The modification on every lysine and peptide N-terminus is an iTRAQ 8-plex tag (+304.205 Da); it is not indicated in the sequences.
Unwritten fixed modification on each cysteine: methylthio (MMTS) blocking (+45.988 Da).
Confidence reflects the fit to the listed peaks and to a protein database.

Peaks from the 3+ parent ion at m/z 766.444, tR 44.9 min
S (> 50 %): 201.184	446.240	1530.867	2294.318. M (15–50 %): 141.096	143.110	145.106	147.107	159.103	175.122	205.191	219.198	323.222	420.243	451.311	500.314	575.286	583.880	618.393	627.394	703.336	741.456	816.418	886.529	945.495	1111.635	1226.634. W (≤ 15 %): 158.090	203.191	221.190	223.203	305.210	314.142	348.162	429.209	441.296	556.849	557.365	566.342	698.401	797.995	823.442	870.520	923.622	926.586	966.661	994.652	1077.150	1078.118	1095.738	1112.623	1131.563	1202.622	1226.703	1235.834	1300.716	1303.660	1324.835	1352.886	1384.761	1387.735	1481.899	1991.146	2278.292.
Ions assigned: 175.122 is y1; 446.240 is y4; 575.286 is y5; 703.336 is y6; 816.418 is y7; 1131.563 is y10; 1202.622 is y11; 1303.660 is y12; 441.296 is b5++; 994.652 is b6; 1095.738 is b7; 583.880 is b8++; 627.394 is b9++; 1481.899 is b11; 741.456 is b11++; 797.995 is b12++; 158.090 is y1-NH3; 429.209 is y4-NH3; 557.365 is b2-NH3; 618.393 is b9-H2O++; 305.210 is cleaved tag
Best hit: LRPIPITASVEIQEPSSR
Est. probability: 99%
Modified residues: only the fixed ones
Molecular formula: C94[13C]7H173N28[15N]O31
Explained intensity: 33%
Cleavages seen: 10 of 17
Protein's organism: Homo sapiens
Observed mass: 2296.310 Da
Stretches of unproven order: L1-P5, V10-E11, P15-S17

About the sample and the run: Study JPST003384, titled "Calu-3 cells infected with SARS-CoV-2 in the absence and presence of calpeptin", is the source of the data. Sample organism: Homo sapiens. Sample conditions: strain: Calu-3; material: cells. The digestion used trypsin. For these measurements the instrument was TripleTOF 5600.